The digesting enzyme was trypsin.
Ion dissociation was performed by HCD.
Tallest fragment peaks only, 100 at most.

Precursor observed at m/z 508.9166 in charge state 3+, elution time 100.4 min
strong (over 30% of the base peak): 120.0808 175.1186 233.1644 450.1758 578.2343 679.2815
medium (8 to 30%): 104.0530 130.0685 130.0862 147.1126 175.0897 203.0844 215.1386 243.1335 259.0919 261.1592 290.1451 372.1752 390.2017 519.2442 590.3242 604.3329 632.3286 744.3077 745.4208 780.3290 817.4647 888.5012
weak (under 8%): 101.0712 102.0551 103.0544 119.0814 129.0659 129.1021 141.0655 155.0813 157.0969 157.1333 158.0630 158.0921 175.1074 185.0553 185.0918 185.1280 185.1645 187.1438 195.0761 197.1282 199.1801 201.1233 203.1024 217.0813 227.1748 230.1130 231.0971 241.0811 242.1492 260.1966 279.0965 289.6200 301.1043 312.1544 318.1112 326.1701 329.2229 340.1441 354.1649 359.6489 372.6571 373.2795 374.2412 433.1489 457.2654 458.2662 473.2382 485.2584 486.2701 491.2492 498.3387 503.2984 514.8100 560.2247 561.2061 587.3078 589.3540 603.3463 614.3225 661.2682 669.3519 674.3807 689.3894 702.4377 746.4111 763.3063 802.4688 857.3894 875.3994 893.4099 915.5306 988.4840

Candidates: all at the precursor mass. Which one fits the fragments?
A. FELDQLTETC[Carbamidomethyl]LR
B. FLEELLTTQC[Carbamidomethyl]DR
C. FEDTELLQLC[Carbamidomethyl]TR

B fits best. b and y ions matched: 2 for A, 13 for B and 1 for C.

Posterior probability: 0.99
Peaks accounted for: 101.0712 -> immonium Q, 102.0551 -> immonium E, 120.0808 -> immonium F, 158.0921 -> y1-NH3, 175.1074 -> internal TT-CO, 175.1186 -> y1, 185.0918 -> internal TT-H2O, 187.1438 -> internal LT-CO, 197.1282 -> internal LT-H2O, 199.1801 -> internal LL-CO, 203.1024 -> internal TT, 215.1386 -> internal LT, 217.0813 -> y3-NH3 2+, 227.1748 -> internal LL, 230.1130 -> internal TQ, 231.0971 -> internal EE-CO, 233.1644 -> a2, 241.0811 -> internal EE-H2O, 243.1335 -> internal LE, 259.0919 -> internal EE, 261.1592 -> b2, 289.6200 -> y4 2+, 290.1451 -> y2, 340.1441 -> y5 2+, 354.1649 -> internal LEE-H2O, 372.1752 -> internal LEE, 390.2017 -> b3, 433.1489 -> y3-NH3, 450.1758 -> y3, 457.2654 -> internal ELLT, 485.2584 -> internal LEEL, 491.2492 -> a4, 519.2442 -> b4, 560.2247 -> y4-H2O, 561.2061 -> y4-NH3, 578.2343 -> y4, 604.3329 -> a5, 614.3225 -> b5-H2O, 632.3286 -> b5, 661.2682 -> y5-H2O, 679.2815 -> y5, 763.3063 -> y6-NH3, 780.3290 -> y6, 875.3994 -> y7-H2O, 893.4099 -> y7, 988.4840 -> y8-H2O